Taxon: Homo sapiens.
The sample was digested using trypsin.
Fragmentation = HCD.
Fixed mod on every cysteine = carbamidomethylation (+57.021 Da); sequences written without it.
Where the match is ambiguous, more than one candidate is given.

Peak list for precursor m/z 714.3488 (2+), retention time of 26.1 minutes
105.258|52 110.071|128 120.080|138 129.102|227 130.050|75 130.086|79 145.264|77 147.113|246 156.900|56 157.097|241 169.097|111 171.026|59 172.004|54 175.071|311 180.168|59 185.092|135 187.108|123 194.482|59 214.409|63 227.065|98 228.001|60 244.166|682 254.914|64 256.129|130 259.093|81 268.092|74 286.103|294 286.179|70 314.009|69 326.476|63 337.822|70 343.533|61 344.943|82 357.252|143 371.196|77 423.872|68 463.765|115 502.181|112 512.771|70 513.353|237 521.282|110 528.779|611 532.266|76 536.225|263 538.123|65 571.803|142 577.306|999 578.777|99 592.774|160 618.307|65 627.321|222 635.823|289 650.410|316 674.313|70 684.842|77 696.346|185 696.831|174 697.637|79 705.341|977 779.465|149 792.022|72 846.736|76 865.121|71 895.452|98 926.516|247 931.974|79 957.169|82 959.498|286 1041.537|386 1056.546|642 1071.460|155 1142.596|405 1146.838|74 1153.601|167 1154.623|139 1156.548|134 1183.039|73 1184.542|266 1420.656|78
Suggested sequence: (+42.01)-DQTDFEHRIPK (99%)
Mods: acetylation on the N-terminus
Chemical formula: C62H94N18O21
Precursor error: -0.7 ppm
Share of listed intensity explained: 50%
Source protein: ATP-dependent 6-phosphofructokinase, muscle type (PFKM, P08237)
Measured neutral mass: 1426.683 Da
Residues the ladder does not order: none
Fragment ions:
ion	m/z
imm H	110.07
imm F	120.08
y1-18	129.10
a1	130.05
y1-17	130.09
y1	147.11
y2	244.17
b2-18	268.09
b2	286.10
y3	357.25
y7^2+	463.77
b4	502.18
y8-17^2+	512.77
y4	513.35
y8^2+	521.28
b8^2+	536.23
y9^2+	571.80
b9^2+	592.77
y10-17^2+	627.32
y10^2+	635.82
y5	650.41
p-18^2+	705.34
y6	779.47
y7	926.52
y8	1041.54
b8	1071.46
y9	1142.60
a9	1156.55
b9	1184.54